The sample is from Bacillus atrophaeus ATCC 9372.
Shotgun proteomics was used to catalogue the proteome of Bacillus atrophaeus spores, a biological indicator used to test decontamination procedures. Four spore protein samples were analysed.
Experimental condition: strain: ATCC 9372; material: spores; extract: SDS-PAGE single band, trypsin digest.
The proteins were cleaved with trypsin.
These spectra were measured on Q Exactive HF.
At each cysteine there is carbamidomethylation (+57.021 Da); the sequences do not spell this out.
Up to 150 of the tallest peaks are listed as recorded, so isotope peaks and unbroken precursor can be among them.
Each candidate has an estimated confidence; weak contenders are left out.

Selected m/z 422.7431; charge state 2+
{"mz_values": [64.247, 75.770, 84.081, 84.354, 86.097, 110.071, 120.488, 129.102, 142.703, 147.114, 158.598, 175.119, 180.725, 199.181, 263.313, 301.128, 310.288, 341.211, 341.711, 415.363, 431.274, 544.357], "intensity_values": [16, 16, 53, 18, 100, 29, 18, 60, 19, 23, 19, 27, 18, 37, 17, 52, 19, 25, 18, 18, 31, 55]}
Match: YHLGAKR
P(correct): 0.98
Modifications: none; Theoretical neutral mass: 843.4715 Da; Error: +0.1 ppm; Intensity explained: 57%; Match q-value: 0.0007; Measured neutral mass: 843.472 Da
Annotation:
84.081 imm K-NH3
86.097 imm L/I
110.071 imm H
175.119 y1
301.128 b2
341.211 y6++
341.711 y6++ isotope
431.274 y4
544.357 y5